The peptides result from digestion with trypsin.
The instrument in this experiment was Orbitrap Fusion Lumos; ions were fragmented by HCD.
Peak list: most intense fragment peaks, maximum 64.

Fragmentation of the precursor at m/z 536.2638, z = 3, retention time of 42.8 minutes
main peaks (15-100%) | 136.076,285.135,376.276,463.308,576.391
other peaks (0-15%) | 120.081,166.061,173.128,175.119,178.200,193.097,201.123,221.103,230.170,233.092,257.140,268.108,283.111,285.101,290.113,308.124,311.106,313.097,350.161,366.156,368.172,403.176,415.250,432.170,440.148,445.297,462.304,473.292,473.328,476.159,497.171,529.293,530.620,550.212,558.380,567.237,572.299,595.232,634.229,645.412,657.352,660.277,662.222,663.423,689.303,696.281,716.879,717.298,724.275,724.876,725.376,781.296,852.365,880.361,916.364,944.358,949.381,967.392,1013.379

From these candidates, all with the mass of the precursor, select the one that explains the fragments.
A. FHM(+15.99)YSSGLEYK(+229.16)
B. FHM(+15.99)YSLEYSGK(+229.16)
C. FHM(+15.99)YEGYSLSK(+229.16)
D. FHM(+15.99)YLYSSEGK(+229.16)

FHM(+15.99)YEGYSLSK(+229.16), listed as C. A count of matched b and y ions gives 4 for A, 4 for B, 10 for C and 4 for D.

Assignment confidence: very strong, 99%
What each peak is:
m/z 120.081: imm F
m/z 136.076: imm Y
m/z 173.128: int SL-CO
m/z 201.123: int SL
m/z 230.170: whole tag
m/z 257.140: a2
m/z 283.111: int M(+15.99)Y-CO
m/z 285.101: int HM(+15.99)
m/z 285.135: b2
m/z 290.113: int GYS-H2O
m/z 308.124: int GYS
m/z 311.106: int M(+15.99)Y
m/z 368.172: b3-CH4SO
m/z 376.276: y1
m/z 432.170: b3
m/z 440.148: int M(+15.99)YE
m/z 445.297: y2-H2O
m/z 463.308: y2
m/z 497.171: int M(+15.99)YEG
m/z 558.380: y3-H2O
m/z 567.237: a4
m/z 576.391: y3
m/z 595.232: b4
m/z 645.412: y4-H2O
m/z 660.277: b5-CH4SO
m/z 663.423: y4
m/z 696.281: a5
m/z 717.298: b6-CH4SO
m/z 724.275: b5
m/z 781.296: b6
m/z 880.361: b7-CH4SO
m/z 916.364: a7
m/z 944.358: b7
m/z 967.392: b8-CH4SO
m/z 1013.379: b8-H2O